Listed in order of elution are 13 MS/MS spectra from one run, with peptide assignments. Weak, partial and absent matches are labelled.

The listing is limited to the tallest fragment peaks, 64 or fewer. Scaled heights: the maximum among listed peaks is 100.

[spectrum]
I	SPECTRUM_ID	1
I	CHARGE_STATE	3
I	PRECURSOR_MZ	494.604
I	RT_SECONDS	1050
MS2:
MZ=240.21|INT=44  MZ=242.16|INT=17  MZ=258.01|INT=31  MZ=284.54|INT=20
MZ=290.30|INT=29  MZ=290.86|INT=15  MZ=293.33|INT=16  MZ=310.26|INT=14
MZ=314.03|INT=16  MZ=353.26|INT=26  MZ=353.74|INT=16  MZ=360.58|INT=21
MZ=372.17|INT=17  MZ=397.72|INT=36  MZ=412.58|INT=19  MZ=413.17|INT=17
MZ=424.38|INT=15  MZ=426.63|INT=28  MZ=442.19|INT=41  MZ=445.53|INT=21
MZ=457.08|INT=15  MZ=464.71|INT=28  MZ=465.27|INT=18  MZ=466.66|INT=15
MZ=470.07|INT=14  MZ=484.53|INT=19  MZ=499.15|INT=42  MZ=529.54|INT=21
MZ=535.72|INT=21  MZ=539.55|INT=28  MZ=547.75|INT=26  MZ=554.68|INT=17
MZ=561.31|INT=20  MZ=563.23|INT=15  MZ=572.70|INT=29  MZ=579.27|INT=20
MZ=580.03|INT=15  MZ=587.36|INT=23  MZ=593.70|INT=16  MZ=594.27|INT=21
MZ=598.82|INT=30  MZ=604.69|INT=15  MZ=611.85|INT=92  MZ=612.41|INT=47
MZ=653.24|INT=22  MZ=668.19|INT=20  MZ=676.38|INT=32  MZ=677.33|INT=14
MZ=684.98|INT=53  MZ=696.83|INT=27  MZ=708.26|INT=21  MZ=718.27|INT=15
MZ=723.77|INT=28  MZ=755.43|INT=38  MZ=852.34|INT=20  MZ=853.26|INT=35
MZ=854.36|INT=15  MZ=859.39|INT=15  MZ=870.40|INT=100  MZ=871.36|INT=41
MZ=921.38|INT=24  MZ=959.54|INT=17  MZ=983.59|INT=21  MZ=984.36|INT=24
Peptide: IKEQLPGHHGTHK [high, 95%]
Molecular formula: C65H104N22O18
Measured neutral mass: 1480.790 Da
Peak labels:
y4 442.19
y5 579.27
y5^2 290.30
y8 870.40
y9 983.59
y12^2 684.98
b2 242.16
b4 499.15
b5 612.41
b3-H2O 353.26
b5-H2O 594.27
y8 isotope 871.36

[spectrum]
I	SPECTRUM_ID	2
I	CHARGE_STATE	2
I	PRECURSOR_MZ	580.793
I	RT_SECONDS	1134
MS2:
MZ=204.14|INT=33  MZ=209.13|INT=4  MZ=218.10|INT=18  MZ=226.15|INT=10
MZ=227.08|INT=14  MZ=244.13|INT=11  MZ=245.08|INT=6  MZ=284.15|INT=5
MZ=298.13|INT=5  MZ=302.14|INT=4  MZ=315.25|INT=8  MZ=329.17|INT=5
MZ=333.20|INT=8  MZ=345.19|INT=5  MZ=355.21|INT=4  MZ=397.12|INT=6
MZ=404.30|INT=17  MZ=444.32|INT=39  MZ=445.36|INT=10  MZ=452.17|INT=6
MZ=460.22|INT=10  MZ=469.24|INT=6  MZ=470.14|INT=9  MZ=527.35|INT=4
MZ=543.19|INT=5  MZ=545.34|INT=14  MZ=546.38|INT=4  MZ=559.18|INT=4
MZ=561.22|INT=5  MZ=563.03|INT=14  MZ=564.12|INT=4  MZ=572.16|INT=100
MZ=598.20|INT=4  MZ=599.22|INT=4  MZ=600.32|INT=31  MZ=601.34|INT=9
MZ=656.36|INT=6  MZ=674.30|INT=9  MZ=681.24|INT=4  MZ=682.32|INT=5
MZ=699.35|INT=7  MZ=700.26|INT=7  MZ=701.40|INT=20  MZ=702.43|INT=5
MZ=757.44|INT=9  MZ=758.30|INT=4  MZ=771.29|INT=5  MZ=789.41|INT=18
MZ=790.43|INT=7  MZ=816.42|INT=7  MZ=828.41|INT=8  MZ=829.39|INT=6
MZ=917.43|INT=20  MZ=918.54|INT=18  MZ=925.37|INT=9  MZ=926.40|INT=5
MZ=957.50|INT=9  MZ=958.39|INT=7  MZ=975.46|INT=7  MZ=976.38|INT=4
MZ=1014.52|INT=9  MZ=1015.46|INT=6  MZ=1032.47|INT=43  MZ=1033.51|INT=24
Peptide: KDTDTPVAEGK [very high, 99%]
Molecular formula: C48H81N13O20
Measured neutral mass: 1159.571 Da
Peak labels:
y2 204.14
y3 333.20
y4 404.30
y6 600.32
y7 701.40
y8 816.42
y9 917.43
y10 1032.47
b2 244.13
b3 345.19
b4 460.22
b5 561.22
b7 757.44
b8 828.41
b9 957.50
b10 1014.52
y3-H2O 315.25
b2-H2O 226.15
b2-NH3 227.08
b5-H2O 543.19
precursor-H2O^2 572.16
y6 isotope 601.34
y7 isotope 702.43
b7 isotope 758.30
b9 isotope 958.39
y10 isotope 1033.51

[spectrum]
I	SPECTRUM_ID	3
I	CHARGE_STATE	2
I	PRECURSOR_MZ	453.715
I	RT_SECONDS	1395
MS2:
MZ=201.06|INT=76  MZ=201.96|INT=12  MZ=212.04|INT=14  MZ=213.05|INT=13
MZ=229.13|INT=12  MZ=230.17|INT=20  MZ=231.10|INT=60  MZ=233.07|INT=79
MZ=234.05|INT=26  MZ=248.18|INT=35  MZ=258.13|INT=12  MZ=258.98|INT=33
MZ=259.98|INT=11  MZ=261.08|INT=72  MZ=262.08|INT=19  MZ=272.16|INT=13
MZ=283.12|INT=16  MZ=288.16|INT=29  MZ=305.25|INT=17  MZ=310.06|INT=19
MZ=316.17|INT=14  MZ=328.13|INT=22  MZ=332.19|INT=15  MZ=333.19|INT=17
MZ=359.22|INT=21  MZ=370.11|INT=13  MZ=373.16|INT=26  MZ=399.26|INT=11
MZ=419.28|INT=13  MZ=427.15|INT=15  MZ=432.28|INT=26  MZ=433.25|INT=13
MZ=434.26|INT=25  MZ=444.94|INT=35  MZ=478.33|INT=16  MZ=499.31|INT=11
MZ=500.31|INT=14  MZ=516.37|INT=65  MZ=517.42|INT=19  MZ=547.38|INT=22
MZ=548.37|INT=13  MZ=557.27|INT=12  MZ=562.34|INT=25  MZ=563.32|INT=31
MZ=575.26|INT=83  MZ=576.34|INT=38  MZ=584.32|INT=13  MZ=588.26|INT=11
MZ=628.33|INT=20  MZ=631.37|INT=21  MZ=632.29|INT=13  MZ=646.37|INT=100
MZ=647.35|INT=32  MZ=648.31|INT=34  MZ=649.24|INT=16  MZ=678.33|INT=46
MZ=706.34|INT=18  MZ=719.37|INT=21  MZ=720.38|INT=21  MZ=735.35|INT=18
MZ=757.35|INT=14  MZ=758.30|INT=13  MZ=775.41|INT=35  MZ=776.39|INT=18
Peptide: unknown
Measured neutral mass: 905.415 Da

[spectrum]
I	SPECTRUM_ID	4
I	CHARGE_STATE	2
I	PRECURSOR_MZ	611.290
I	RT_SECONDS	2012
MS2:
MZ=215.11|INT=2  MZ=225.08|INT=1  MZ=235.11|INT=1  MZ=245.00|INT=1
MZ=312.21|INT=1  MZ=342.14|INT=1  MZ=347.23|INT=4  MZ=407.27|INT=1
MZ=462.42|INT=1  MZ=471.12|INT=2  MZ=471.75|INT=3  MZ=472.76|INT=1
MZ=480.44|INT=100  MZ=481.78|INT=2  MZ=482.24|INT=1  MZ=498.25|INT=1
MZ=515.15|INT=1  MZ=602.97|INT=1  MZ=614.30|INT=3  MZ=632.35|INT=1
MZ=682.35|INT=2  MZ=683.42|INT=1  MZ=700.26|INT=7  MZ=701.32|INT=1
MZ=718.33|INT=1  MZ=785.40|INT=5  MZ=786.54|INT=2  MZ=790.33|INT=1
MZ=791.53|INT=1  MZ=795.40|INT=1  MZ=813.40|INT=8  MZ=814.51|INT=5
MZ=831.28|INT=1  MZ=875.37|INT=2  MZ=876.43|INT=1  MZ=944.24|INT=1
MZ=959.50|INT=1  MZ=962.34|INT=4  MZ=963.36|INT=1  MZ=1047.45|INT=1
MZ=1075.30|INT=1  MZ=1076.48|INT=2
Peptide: FDPRDEDSIK [moderate, 80%]; else another sequence or form [very low, 20%]
Measured neutral mass: 1220.565 Da
Peak labels:
y3 347.23
y8^2 480.44
b8 962.34
b8^2 481.78
b5-NH3 614.30
b8 isotope 963.36

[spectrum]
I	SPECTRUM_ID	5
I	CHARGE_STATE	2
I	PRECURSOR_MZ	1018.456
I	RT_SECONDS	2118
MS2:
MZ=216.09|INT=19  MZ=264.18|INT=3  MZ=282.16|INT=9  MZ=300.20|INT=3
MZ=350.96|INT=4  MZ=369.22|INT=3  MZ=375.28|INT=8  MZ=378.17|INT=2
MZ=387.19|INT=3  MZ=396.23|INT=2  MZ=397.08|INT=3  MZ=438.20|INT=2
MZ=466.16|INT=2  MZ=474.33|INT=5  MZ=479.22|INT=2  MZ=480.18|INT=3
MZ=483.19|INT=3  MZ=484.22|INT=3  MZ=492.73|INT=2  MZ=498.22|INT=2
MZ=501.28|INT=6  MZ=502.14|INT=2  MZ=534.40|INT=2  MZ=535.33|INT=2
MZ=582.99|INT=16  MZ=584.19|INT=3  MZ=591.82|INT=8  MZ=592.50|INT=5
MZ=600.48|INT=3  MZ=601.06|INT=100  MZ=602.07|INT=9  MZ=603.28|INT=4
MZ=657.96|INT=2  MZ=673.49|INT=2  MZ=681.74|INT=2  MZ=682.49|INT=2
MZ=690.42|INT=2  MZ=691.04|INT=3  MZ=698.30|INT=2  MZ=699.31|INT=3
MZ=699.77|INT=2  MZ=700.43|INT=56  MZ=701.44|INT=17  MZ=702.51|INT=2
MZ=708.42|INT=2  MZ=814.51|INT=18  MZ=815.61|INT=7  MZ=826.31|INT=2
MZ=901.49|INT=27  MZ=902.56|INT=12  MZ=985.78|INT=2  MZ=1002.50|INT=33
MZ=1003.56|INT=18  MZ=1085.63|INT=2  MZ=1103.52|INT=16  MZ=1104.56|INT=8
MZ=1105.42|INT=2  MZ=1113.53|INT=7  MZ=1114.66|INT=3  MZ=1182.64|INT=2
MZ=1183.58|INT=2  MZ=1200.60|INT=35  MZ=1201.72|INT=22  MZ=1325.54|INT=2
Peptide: no reliable match
Measured neutral mass: 2034.897 Da

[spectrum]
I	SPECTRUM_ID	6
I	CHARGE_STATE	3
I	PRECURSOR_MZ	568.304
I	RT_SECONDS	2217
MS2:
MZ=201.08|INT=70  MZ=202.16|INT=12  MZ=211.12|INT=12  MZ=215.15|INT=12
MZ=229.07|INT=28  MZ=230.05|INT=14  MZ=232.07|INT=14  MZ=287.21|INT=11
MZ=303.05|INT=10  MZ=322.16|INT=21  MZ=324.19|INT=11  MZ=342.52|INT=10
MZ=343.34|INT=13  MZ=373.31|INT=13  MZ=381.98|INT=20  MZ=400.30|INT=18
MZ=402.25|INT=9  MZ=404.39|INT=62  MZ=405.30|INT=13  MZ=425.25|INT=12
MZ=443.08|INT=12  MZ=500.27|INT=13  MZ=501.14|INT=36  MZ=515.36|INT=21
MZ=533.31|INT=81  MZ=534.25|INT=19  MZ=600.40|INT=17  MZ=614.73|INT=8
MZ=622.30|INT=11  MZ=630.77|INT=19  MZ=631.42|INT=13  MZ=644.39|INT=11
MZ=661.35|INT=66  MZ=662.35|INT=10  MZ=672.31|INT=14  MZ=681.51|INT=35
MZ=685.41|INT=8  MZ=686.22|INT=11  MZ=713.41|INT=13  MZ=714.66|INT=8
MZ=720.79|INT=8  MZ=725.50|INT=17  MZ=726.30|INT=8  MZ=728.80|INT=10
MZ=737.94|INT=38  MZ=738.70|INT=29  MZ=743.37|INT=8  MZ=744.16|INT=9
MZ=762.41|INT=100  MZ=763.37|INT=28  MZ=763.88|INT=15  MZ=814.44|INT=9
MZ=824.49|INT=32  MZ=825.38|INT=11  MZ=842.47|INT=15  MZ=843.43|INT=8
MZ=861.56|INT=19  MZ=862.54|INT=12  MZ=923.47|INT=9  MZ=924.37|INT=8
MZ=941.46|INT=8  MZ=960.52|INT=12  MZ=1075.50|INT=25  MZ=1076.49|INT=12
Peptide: none found
Measured neutral mass: 1701.890 Da

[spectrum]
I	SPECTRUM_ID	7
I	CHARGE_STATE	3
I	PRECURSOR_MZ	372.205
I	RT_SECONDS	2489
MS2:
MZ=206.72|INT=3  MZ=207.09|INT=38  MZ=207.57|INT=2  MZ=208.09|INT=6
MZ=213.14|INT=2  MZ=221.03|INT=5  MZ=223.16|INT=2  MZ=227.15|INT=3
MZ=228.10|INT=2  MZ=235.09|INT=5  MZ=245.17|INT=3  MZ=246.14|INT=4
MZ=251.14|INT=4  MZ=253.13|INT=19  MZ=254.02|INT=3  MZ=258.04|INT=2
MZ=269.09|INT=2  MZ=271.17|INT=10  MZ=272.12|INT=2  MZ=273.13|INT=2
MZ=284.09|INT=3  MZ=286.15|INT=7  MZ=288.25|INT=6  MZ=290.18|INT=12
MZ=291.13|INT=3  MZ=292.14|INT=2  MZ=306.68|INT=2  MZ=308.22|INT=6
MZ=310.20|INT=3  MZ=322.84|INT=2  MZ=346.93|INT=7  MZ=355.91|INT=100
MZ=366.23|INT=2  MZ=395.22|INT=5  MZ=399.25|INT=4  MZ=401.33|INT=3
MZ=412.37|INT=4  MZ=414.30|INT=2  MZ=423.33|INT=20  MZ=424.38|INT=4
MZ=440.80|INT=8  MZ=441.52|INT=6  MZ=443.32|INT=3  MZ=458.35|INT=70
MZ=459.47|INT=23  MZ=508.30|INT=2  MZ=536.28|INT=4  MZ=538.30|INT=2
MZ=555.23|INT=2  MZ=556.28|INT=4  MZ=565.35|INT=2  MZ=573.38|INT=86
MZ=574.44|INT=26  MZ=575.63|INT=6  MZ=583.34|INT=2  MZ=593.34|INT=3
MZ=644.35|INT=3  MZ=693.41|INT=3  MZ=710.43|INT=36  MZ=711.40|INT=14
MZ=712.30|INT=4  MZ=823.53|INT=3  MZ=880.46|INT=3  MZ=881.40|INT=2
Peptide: not identified
Measured neutral mass: 1113.593 Da

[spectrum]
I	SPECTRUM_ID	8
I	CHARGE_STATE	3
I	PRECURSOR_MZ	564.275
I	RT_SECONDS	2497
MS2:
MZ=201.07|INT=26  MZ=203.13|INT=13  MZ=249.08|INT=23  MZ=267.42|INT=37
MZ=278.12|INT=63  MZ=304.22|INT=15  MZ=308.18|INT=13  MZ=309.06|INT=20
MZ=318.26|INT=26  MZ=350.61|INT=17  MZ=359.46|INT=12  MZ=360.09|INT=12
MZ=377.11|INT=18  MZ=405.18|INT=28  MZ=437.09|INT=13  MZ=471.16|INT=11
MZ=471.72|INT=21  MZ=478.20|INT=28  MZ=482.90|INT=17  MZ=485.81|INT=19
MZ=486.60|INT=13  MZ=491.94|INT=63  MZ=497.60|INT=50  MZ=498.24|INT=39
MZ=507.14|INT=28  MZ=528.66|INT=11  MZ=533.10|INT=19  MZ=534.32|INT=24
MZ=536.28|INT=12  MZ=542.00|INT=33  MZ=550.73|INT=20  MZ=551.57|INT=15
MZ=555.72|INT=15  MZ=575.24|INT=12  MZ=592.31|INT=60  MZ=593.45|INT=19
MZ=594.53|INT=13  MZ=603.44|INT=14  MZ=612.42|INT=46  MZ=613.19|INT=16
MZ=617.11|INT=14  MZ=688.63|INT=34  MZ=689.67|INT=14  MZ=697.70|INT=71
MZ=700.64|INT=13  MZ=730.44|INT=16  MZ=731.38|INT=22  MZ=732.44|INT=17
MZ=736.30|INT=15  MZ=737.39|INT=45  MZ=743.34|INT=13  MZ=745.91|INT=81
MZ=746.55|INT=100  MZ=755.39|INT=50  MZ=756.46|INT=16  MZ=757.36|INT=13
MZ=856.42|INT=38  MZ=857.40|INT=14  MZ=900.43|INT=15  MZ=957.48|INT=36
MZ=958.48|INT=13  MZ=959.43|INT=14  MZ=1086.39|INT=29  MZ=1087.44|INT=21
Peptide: no peptide assigned
Measured neutral mass: 1689.803 Da

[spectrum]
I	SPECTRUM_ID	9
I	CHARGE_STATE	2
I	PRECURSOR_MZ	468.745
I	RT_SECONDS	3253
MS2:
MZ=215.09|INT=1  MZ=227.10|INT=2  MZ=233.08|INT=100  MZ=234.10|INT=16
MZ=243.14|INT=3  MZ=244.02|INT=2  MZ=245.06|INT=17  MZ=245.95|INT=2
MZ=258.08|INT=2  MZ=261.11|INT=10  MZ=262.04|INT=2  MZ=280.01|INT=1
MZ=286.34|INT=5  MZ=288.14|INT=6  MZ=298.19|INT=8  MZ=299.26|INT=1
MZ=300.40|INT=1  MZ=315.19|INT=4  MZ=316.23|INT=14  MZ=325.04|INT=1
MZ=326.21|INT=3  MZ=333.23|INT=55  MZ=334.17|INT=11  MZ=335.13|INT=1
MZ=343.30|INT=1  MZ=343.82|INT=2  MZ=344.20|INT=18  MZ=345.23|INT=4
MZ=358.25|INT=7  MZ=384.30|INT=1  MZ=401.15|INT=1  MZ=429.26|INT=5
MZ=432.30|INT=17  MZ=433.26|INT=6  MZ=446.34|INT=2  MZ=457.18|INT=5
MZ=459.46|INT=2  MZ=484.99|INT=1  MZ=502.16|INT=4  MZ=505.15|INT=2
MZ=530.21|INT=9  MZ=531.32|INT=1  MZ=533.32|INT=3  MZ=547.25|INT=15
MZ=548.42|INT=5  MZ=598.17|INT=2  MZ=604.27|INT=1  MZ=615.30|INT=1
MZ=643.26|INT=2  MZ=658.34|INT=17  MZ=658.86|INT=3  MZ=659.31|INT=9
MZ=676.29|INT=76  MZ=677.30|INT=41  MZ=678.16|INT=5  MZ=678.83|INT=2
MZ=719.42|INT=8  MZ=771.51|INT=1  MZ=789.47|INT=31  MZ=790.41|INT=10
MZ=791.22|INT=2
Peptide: FIEDVWK [high, 95%]
Molecular formula: C46H65N9O12
Measured neutral mass: 935.475 Da
Peak labels:
y2 333.23
y3 432.30
y4 547.25
y5 676.29
y6 789.47
b2 261.11
b4 505.15
b6 790.41
y2-H2O 315.19
y2-NH3 316.23
y4-NH3 530.21
y5-H2O 658.34
b2-H2O 243.14
a2 233.08
y3 isotope 433.26
y4-NH3 isotope 531.32
y4 isotope 548.42
y5 isotope 677.30
b6 isotope 791.22

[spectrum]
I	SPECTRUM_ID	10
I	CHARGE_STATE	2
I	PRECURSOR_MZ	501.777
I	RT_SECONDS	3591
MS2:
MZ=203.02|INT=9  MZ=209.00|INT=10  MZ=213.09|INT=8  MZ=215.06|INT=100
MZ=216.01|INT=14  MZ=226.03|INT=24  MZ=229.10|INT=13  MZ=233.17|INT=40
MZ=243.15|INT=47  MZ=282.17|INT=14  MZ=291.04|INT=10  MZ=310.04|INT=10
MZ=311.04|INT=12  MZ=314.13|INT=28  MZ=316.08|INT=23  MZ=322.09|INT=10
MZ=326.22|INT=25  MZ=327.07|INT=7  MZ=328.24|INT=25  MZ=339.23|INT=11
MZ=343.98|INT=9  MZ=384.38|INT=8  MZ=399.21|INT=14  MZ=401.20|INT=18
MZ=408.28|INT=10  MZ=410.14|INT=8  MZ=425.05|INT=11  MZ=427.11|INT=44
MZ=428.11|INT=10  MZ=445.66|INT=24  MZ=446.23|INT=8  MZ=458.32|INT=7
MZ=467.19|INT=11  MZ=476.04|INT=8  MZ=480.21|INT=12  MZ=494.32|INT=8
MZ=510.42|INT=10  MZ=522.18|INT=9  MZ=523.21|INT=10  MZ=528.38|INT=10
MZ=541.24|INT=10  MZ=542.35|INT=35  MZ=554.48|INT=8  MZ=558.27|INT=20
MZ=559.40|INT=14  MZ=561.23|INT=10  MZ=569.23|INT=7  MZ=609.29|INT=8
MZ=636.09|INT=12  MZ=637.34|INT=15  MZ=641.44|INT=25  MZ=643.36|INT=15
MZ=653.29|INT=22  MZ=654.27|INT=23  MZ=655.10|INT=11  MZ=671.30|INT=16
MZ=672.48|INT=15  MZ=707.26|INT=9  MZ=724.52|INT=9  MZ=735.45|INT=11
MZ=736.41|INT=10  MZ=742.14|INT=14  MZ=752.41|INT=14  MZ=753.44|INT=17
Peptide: not identified
Measured neutral mass: 1001.539 Da

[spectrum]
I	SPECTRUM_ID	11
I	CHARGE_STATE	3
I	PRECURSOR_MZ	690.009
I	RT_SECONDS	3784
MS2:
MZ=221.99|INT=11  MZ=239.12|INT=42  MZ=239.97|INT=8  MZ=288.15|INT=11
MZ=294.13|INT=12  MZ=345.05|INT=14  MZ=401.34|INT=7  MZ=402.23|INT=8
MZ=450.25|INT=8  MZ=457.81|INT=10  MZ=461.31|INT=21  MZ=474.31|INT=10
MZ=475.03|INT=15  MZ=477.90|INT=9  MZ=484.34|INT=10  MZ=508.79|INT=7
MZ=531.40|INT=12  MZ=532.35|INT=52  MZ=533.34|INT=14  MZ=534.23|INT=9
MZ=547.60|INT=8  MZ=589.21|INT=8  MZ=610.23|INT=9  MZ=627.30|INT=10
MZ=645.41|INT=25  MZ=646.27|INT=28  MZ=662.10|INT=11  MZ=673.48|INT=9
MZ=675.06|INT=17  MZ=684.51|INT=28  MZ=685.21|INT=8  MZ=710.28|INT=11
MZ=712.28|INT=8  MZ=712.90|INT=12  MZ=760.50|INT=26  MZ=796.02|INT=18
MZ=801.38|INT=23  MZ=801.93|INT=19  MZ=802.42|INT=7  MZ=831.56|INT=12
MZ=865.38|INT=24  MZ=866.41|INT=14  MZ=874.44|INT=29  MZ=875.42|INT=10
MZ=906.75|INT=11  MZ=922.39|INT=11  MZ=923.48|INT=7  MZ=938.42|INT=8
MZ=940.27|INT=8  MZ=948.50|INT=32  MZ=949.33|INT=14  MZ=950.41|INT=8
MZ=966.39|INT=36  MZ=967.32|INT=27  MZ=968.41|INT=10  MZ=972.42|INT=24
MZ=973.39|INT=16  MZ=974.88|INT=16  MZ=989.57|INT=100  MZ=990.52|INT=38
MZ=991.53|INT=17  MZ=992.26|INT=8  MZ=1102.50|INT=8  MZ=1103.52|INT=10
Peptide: unidentified
Measured neutral mass: 2067.005 Da

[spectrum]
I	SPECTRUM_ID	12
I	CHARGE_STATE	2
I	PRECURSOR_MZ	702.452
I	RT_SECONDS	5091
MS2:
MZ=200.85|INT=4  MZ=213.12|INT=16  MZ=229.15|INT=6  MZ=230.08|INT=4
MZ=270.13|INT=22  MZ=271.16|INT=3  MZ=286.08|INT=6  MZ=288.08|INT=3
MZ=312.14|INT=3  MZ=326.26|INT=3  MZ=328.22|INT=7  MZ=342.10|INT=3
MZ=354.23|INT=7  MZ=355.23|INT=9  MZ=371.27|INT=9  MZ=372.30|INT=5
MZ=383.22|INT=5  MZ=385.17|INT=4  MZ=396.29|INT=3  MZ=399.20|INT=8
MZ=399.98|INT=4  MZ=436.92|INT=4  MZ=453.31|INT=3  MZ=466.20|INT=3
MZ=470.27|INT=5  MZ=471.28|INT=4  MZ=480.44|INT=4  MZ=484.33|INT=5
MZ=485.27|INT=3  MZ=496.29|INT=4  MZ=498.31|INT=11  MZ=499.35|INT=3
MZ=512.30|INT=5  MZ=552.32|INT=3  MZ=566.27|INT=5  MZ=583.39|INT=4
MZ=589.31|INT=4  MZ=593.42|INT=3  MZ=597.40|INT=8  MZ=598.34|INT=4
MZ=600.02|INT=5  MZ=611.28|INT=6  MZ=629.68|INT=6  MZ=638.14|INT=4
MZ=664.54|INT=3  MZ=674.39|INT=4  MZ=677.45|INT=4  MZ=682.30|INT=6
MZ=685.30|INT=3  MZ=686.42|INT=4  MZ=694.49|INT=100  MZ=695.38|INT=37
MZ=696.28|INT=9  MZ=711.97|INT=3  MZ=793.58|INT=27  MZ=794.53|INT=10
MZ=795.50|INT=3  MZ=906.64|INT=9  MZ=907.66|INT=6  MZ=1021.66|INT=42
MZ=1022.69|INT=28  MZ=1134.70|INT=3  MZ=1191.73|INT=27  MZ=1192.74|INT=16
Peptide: unassigned
Measured neutral mass: 1402.889 Da

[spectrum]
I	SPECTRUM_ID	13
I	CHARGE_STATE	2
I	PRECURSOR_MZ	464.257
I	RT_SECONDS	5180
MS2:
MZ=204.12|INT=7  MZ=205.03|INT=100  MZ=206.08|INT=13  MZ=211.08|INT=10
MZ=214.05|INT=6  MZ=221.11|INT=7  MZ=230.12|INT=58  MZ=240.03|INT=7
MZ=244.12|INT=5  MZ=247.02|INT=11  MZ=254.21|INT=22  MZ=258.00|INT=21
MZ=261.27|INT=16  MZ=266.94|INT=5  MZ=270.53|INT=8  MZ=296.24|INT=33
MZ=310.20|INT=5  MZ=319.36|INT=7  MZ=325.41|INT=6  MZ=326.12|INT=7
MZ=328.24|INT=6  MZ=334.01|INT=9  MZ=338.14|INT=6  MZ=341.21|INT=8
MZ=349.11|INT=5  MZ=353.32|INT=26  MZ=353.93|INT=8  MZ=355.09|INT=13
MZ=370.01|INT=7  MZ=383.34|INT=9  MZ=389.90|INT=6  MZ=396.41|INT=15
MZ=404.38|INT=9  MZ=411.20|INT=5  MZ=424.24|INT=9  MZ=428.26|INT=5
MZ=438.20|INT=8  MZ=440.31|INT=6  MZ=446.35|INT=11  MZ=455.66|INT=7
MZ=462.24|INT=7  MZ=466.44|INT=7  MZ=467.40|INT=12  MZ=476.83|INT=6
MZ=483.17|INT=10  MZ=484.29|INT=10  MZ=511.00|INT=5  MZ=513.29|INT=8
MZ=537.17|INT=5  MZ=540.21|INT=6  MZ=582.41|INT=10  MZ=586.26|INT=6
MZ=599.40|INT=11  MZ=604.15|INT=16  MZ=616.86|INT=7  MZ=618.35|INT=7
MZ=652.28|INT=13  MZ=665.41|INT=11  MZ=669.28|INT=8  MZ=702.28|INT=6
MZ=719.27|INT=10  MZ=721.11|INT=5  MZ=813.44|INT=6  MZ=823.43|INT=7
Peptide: no confident match
Measured neutral mass: 926.499 Da

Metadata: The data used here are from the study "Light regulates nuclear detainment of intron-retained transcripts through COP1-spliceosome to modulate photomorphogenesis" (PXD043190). The sample was taken from Arabidopsis thaliana. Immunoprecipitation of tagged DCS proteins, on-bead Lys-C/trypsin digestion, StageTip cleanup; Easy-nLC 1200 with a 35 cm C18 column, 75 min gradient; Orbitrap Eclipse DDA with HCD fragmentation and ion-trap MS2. The sample was digested using trypsin. Method used for fragmentation: HCD. Expect fragment mass errors of up to 0.5 m/z.